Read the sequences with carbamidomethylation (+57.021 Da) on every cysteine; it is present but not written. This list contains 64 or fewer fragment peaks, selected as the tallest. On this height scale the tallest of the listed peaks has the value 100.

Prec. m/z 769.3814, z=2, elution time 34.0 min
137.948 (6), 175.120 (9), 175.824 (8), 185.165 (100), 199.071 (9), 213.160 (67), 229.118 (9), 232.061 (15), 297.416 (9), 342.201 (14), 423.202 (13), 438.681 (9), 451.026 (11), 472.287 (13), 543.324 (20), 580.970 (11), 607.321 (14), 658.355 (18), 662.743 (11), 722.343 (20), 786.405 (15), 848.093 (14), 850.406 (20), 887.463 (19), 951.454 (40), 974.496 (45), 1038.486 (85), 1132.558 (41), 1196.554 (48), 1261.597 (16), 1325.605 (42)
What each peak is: 175.120 is y1, 423.202 is y3, 607.321 is y5, 722.343 is y6, 850.406 is y7, 951.454 is y8, 1038.486 is y9, 1196.554 is y11, 1325.605 is y12, 213.160 is b2, 342.201 is b3, 472.287 is y4-CH4SO, 543.324 is y5-CH4SO, 658.355 is y6-CH4SO, 786.405 is y7-CH4SO, 1132.558 is y11-CH4SO, 1261.597 is y12-CH4SO, 185.165 is a2, 229.118 is internal VE
Top hit: LVESASTQDALTM[Oxidation]R (prob. 99%)
Backbone bonds with an ion: 9 of 13; Protein's organism: Homo sapiens

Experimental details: This sample is of Homo sapiens origin. Precursor fragmentation: HCD.